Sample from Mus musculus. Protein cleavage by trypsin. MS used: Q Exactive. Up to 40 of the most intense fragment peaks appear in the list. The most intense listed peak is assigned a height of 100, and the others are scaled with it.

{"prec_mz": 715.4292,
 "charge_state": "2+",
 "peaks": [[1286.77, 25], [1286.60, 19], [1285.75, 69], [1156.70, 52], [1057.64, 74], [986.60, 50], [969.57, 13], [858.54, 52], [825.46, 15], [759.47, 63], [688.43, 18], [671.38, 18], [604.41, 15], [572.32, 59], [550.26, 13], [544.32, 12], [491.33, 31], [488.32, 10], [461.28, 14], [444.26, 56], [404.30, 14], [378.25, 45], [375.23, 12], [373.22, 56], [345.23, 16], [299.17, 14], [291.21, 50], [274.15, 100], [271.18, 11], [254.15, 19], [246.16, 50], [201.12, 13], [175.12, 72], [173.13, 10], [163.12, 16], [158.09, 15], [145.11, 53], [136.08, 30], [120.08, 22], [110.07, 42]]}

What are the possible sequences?
(itraq4)-EVAQVATVLSLR (99%)

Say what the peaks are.
- y1, 175.12
- y3, 375.23
- y4, 488.32
- y6, 688.43
- y7, 759.47
- y8, 858.54
- y9, 986.60
- y10, 1057.64
- y11, 1156.70
- b1, 274.15
- b2, 373.22
- b3, 444.26
- b4, 572.32
- b5, 671.38
- y1-NH3, 158.09
- y2-NH3, 271.18
- y9-NH3, 969.57
- b7-H2O, 825.46
- a1, 246.16
- a2, 345.23
- a4, 544.32
- int TV-CO, 173.13
- int TV, 201.12
- int VAQ, 299.17
- whole tag, 145.11

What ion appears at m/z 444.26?
The peak at m/z 444.26 is assigned to b3, which represents the first 3 residues (EVA), charge 1+.